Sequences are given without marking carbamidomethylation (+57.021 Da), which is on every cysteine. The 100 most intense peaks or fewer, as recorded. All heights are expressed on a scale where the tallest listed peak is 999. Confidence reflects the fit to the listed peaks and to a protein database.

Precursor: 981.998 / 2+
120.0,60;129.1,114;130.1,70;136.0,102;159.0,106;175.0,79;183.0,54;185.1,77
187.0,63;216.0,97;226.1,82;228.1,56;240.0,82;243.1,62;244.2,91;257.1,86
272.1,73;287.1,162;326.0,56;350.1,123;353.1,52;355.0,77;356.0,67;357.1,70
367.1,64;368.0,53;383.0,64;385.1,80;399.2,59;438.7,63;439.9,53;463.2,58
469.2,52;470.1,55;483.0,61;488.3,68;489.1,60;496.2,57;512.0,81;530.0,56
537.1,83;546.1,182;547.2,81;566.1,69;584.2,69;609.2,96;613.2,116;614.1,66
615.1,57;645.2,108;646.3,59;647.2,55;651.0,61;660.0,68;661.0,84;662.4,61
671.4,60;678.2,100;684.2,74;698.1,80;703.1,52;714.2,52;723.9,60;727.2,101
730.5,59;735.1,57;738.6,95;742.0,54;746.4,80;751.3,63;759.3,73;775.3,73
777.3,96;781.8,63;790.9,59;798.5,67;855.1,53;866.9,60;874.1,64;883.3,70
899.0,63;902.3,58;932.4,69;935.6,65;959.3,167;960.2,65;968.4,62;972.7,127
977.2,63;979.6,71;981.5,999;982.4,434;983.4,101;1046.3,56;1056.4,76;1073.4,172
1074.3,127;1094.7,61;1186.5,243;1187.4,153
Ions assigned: 136.0 (imm. Y); 175.0 (y1); 216.0 (b2); 287.1 (b3); 357.1 (y3-H2O); 546.1 (y6); 645.2 (y7); 646.3 (y7 M+1); 678.2 (b6); 759.3 (b7-H2O); 777.3 (b7); 902.3 (y9); 959.3 (y10); 960.2 (y10 M+1); 972.7 (parent-H2O²⁺); 1073.4 (y11); 1074.3 (y11 M+1); 1186.5 (y12); 1187.4 (y12 M+1)
Call: SQAYDLVLNGQEVGGGSIR
Confidence: 99%
PTMs: none; Elemental formula: C83H135N25O30; Matched intensity: 24%; Protein match: Aspartyl-tRNA synthetase, mitochondrial, isoform D (AspRS-m, M9PDL2); Position in protein: 932-950; Protein's organism: Drosophila melanogaster

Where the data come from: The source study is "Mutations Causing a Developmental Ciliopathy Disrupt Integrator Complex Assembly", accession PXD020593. The study's record names Drosophila melanogaster and Homo sapiens. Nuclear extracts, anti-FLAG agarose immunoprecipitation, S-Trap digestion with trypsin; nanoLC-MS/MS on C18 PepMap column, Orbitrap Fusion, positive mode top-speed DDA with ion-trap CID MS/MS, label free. The sample: strain: S2. Peptides were produced with trypsin as the protease. Measurements were performed with Orbitrap Fusion as the instrument. Fragments were measured at unit resolution, so match them within 0.5 m/z.